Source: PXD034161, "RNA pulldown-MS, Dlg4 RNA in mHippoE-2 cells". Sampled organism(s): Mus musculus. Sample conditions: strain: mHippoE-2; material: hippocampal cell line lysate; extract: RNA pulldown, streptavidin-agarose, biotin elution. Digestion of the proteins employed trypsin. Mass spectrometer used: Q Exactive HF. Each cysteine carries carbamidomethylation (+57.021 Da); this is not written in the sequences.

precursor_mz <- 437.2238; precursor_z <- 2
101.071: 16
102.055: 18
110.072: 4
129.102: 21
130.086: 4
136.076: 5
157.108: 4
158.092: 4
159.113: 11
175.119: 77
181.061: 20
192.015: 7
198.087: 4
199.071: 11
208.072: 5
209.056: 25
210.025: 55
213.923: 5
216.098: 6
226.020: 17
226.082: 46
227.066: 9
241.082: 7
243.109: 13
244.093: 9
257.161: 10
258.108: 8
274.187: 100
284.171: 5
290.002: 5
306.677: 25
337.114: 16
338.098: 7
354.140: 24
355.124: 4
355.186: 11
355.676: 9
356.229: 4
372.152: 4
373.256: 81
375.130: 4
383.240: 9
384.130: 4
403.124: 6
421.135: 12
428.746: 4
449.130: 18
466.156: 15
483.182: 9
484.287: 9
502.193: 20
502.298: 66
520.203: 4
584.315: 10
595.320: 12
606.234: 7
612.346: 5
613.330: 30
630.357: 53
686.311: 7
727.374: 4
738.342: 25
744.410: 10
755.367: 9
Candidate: ENQEVVR
Probability: 99%
Runners-up: none found
PTMs: none; Formula: C35H60N12O14; Mass error: -2.5 ppm; Backbone bonds with an ion: 5 of 6; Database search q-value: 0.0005; Protein match: Nestin (Nes, Q6P5H2); Residues: 637-643; Protein's organism: Mus musculus; Residues the ladder does not order: E1-N2
Fragment ions:
175.119	y1+
274.187	y2+
373.256	y3+
502.298	y4+
630.357	y5+
244.093	b2+
372.152	b3+
157.108	y1-H2O+
158.092	y1-NH3+
257.161	y2-NH3+
356.229	y3-NH3+
484.287	y4-H2O+
612.346	y5-H2O+
613.330	y5-NH3+
306.677	y5-H2O++
727.374	y6-NH3+
226.082	b2-H2O+
227.066	b2-NH3+
354.140	b3-H2O+
355.124	b3-NH3+
483.182	b4-H2O+
102.055	a1+
216.098	a2+
243.109	int. NQ
258.108	int. QE
101.071	Q immonium